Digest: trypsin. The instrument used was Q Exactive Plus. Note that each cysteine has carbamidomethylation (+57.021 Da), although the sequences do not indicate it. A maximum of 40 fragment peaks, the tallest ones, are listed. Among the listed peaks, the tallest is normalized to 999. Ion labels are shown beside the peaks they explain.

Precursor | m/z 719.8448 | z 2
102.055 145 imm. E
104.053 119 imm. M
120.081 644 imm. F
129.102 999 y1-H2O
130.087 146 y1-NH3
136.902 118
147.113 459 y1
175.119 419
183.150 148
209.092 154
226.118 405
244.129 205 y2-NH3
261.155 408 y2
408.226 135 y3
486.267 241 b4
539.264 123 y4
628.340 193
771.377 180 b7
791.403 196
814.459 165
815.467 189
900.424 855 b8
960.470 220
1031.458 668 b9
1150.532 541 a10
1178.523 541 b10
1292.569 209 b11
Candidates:
1. RTVEPMGEMFNK | near certain, 99%
Calculated mass: 1437.6745 Da
Precursor error: +0.4 ppm